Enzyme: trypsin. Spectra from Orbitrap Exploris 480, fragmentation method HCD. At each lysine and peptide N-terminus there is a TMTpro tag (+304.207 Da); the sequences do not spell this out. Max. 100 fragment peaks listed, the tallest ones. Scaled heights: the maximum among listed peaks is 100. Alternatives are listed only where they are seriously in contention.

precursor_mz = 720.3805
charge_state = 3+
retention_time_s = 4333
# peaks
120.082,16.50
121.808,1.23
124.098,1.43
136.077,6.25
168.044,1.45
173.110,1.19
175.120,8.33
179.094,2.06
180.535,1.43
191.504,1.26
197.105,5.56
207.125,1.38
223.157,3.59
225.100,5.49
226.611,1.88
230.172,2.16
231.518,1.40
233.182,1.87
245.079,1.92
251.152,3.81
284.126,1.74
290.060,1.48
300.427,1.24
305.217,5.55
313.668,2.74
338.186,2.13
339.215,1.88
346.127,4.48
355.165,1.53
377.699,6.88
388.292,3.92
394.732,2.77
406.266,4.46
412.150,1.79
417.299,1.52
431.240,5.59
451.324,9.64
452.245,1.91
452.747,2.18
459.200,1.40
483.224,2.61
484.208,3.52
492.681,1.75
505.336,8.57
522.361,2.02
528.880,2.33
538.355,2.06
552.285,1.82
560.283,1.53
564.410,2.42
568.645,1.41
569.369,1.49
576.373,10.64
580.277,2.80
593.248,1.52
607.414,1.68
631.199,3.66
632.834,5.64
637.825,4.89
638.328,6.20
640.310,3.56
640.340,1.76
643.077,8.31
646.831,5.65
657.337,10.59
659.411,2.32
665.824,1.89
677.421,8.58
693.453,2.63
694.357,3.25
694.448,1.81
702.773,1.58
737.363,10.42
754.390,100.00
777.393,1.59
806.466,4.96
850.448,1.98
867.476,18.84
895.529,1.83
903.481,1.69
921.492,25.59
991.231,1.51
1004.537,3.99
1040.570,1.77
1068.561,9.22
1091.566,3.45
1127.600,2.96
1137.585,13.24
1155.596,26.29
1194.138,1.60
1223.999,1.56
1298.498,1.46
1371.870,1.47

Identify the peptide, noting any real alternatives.
* TVATEDFSHLPPEQQR (confidence 99%)

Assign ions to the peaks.
120.082 is F immonium | 175.120 is y1 | 197.105 is internal-SH-CO | 223.157 is internal-HL-CO | 225.100 is internal-SH | 245.079 is internal-ED | 251.152 is internal-HL | 305.217 is tag ion | 338.186 is internal-SHL | 346.127 is internal-TED | 355.165 is internal-PEQ | 377.699 is y6++ | 406.266 is b1 | 431.240 is y3 | 483.224 is internal-PEQQ | 505.336 is b2 | 560.283 is y4 | 576.373 is b3 | 580.277 is internal-PPEQQ | 637.825 is b9-H2O++ | 638.328 is b9-H2O++ isotope | 640.310 is y5-NH3 | 646.831 is b9++ | 657.337 is y5 | 659.411 is b4-H2O | 677.421 is b4 | 737.363 is y6-NH3 | 754.390 is y6 | 806.466 is b5 | 850.448 is y7-NH3 | 867.476 is y7 | 903.481 is b6-H2O | 921.492 is b6 | 1004.537 is y8 | 1040.570 is a7 | 1068.561 is b7 | 1091.566 is y9 | 1127.600 is a8 | 1137.585 is b8-H2O | 1155.596 is b8

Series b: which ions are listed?
b1, b2, b3, b4, b5, b6, b7, b8 and b9.

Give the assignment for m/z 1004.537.
m/z 1004.537 is assigned as y8, that is, the last 8 residues (HLPPEQQR), charge 1+.

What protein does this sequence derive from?
Cdc42-interacting protein 4 (Trip10, Q8CJ53), residues 385 to 400.